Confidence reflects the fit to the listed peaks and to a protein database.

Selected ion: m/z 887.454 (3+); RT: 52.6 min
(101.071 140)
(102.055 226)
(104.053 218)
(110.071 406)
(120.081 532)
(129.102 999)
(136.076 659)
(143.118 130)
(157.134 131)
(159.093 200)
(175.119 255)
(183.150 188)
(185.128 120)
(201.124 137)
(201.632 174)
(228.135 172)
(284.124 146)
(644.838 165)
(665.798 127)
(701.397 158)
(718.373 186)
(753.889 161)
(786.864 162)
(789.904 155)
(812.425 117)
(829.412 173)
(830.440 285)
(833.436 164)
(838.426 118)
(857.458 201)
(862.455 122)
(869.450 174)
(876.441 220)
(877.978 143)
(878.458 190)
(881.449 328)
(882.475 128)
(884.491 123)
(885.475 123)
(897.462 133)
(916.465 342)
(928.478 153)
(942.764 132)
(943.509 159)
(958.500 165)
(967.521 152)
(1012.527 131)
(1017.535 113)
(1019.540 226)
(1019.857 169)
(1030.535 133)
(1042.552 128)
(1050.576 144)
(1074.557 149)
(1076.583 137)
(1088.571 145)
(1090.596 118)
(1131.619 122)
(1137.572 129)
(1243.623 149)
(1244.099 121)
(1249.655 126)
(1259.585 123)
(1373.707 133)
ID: INAAGRMDSPMDALELLLTMDARR (probable)
Mods: none
Theoretical neutral mass: 2659.3244 Da
Explained intensity: 24%
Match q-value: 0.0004
Protein match: Single-stranded-DNA-specific exonuclease RecJ (Amuc_0051, B2ULA8)
Position in protein: 299-322
Species: Akkermansia muciniphila
Matched peaks: {"y16^2": 916.47, "prec-H2O^3": 881.45, "y1": 175.12, "immonium E": 102.06, "immonium M": 104.05, "y3^2": 201.63, "b8": 829.41, "b2": 228.14, "y8-NH3": 958.50, "b15^2": 786.86, "y12^2": 701.40, "b23^2": 1243.62, "y20-NH3^2": 1137.57, "b13^2": 665.80, "y7": 862.46}

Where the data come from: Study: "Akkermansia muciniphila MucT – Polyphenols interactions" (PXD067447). This sample is of Akkermansia muciniphila ATCC BAA-835 origin. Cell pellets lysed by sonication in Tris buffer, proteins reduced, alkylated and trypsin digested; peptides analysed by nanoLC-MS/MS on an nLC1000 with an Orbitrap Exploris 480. Sample conditions: strain: MucT (ATCC BAA-835); material: cells; medium: basal medium; treatment: vehicle control; time: 12 h. The digesting enzyme was trypsin. Instrument: Orbitrap Exploris 480; fragmentation: HCD.